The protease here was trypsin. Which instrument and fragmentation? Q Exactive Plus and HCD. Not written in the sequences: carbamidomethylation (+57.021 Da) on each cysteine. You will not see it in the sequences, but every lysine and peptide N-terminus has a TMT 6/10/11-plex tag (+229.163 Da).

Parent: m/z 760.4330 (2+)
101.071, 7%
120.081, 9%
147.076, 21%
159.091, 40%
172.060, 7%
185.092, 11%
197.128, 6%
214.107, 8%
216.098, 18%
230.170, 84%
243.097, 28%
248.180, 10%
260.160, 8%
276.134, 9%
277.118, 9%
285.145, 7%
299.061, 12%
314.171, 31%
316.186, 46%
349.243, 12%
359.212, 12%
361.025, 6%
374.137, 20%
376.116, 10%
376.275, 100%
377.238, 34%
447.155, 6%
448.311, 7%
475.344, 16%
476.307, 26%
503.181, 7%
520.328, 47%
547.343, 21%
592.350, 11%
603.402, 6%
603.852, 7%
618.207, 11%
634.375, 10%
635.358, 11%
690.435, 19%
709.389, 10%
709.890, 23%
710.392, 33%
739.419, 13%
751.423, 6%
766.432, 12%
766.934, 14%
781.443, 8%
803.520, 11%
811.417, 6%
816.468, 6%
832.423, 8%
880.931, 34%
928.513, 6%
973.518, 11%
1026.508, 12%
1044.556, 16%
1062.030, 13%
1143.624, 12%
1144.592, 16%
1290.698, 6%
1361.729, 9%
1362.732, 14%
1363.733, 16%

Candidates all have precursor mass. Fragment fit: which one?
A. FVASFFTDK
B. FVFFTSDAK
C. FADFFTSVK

Best fit: A
A count of matched b and y ions gives 13 for A, 6 for B and 5 for C.

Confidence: 0.99
Interpreted peaks:
376.275  y1
230.170  cleaved tag
377.238  b1
476.307  b2
547.343  b3
1144.592  b8
1044.556  y7
739.419  y4
349.243  a1
1143.624  y8
592.350  y3
973.518  y6
634.375  b4
120.081  imm(F)
781.443  b5
448.311  a2
751.423  precursor-H2O²⁺
928.513  b6